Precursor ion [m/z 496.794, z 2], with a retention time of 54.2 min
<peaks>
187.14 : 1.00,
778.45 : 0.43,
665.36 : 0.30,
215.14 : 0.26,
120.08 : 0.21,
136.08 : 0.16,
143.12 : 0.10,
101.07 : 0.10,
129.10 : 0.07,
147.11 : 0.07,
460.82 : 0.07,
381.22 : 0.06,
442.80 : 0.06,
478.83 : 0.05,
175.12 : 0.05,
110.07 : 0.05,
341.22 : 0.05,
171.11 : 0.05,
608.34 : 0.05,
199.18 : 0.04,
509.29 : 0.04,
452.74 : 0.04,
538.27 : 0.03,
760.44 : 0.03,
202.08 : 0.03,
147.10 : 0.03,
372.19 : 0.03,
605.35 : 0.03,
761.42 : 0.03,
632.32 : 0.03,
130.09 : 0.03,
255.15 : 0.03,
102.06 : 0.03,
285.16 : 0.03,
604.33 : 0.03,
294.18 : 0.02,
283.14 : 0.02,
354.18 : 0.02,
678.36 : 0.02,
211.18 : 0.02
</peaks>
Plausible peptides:
1. TLLGLNSFK, 99%
Modified residues: none; Calculated mass: 991.5702 Da; Backbone bonds with an ion: 6 of 8; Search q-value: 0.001; Protein match: ATP-dependent RNA helicase MRH4, mitochondrial (MRH4, P53166); Measured neutral mass: 991.573 Da
Interpreted peaks: 187.14 a2, 778.45 y7, 665.36 y6, 215.14 b2, 120.08 immonium F, 143.12 int LG-CO, 129.10 y1-H2O, 147.11 y1, 381.22 y3, 171.11 int LG, 608.34 y5, 760.44 y7-H2O, 202.08 int NS, 761.42 y7-NH3, 130.09 y1-NH3, 285.16 int GLN, 294.18 y2

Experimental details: Organism: Saccharomyces cerevisiae. Sample details: material: mitochondria; genotype: fmp40 deletion; method: Orbitrap Exploris 480, DDA positive mode. Digested with trypsin. Method used for fragmentation: HCD.